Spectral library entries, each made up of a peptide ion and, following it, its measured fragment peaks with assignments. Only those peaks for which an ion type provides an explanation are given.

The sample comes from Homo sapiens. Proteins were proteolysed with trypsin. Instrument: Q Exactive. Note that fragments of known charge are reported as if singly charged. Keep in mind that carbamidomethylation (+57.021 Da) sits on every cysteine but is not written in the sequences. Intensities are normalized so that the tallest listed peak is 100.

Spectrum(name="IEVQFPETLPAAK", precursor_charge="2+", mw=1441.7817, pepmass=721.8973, mz_array=[101.071, 102.055, 120.081, 129.102, 147.113, 201.123, 215.139, 228.134, 243.134, 342.200, 357.176, 386.239, 826.464, 973.528], intensity_array=[6, 8, 100, 36, 22, 43, 30, 33, 88, 5, 8, 61, 63, 23], ion=["imm(Q)", "imm(E)", "imm(F)", "y1-H2O", "y1", "y2-NH3", "a2", "int(VQ)", "b2", "b3", "int(EVQ)", "y4", "y8", "y9"])
Probability: 99%

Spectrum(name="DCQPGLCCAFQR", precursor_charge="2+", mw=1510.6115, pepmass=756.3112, mz_array=[120.081, 133.043, 155.081, 175.118, 248.069, 276.064, 303.178, 404.118, 450.242, 521.280, 681.312, 841.343, 954.437, 1011.442, 1091.493, 1108.501], intensity_array=[3, 7, 5, 11, 5, 21, 2, 2, 3, 2, 3, 11, 2, 10, 2, 100], ion=["imm(F)", "imm(C(cam))", "int(PG)", "y1", "a2", "b2", "y2", "b3", "y3", "y4", "y5", "y6", "y7", "y8", "y9-NH3", "y9"])
Probability: 99%